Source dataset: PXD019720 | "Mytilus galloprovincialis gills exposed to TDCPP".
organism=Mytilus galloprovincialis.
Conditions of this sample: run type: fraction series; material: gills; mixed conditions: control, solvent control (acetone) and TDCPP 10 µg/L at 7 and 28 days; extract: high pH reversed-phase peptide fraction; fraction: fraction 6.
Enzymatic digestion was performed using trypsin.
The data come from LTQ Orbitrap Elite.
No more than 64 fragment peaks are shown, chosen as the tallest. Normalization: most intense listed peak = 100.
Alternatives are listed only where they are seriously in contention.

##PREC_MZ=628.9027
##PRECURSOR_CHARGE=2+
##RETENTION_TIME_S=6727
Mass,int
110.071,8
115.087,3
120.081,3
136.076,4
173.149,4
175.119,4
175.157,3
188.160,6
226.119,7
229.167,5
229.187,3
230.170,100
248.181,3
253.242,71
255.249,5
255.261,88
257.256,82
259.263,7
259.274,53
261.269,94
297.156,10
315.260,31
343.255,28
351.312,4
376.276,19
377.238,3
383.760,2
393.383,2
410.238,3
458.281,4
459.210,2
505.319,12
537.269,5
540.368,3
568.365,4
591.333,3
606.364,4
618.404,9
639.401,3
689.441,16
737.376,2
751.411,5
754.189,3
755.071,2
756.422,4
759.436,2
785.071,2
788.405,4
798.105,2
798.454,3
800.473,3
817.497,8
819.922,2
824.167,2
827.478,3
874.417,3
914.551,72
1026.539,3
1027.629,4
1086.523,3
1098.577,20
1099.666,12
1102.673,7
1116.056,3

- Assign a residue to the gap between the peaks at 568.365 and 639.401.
  The spacing comes out at 71.036. That corresponds to alanine (A), residue mass 71.037.

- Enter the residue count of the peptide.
  Its length is 7 residues.

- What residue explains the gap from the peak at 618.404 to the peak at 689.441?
  Gap: 71.037 | Match: alanine (A) | Residue mass: 71.037

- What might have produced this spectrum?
  [TMT6plex]-LPQALEK[TMT6plex]
Posterior probability: 0.99
Alternatives: none in contention

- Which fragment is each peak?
  230.170 → cleaved tag
914.551 → y6
315.260 → a1
343.255 → b1
376.276 → y1
689.441 → y4
505.319 → y2
297.156 → internal-PQA
618.404 → y3
817.497 → y5
568.365 → b3
410.238 → internal-PQAL
800.473 → y5-NH3
639.401 → b4
540.368 → a3